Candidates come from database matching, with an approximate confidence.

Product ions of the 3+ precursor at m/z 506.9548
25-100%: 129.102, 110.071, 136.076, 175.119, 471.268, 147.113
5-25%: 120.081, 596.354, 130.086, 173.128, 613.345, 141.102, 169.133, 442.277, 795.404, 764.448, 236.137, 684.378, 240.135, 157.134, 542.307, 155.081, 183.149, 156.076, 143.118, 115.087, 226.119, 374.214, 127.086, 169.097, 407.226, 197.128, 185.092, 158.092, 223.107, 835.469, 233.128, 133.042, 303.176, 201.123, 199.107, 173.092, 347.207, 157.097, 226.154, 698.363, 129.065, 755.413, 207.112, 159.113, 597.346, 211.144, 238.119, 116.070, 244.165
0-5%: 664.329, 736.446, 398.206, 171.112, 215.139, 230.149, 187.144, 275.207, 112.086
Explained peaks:
175.119	y1+ +R
303.176	y3+ +AG
374.214	y4+ +A
471.268	y5+ +P
236.137	y5++
542.307	y6+ +A
613.345	y7+ +A
684.378	y8+ +A
755.413	y9+ +A
442.277	b4+
596.354	b6+ +PG
347.207	b7++ +P
764.448	b8+ +A
835.469	b9+ +A
158.092	y1-NH3+
120.081	b2-NH3++
736.446	a8+
226.119	internal GPA
240.135	internal PAA
112.086	imm R-NH3
Putative peptide: RVSVPGPAAAAAPAAGR 0.99
Precursor error: -0.1 ppm
Explained intensity: 33%
Cleavages seen: 11 of 16
Stretches of unproven order: R1-V4, P5-G6, A15-G16

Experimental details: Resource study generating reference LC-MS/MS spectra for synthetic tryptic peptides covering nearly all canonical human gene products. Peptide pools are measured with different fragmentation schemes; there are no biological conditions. Which fragmentation method? HCD. Material: synthetic peptides.